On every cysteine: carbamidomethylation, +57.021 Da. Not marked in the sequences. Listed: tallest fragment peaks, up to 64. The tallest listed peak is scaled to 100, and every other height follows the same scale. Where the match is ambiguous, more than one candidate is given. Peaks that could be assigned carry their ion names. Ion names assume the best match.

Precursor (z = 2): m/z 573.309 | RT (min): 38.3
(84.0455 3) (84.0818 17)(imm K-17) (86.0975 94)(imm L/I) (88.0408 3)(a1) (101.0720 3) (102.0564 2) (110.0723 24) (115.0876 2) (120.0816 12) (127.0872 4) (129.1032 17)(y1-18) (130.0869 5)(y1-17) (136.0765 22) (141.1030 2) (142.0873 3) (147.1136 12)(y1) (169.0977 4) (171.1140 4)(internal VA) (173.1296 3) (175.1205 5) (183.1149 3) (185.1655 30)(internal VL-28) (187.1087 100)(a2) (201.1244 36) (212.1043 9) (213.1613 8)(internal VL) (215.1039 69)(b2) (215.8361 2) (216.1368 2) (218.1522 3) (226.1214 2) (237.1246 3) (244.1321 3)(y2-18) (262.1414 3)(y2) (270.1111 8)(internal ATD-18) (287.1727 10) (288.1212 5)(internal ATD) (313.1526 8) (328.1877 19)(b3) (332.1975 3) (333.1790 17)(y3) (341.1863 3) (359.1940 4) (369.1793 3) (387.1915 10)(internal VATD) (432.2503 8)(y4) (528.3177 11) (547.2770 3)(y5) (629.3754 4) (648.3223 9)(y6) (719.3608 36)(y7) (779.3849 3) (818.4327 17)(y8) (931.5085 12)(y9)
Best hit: DVLVATDVAS[Formyl]K (highly likely, 90%)
Theoretical neutral mass: 1144.5976 Da
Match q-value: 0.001

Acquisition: The sample under study is from Homo sapiens. Recorded for this sample: strain: Flp-In T-REx HEK293; material: cell lysate; genotype: stable expression of EGFP-CALCOCO1; treatment: bait: EGFP-CALCOCO1; extract: GFP immunoprecipitate. Protein digestion was performed with trypsin. Note that the data were acquired on Q Exactive with HCD fragmentation.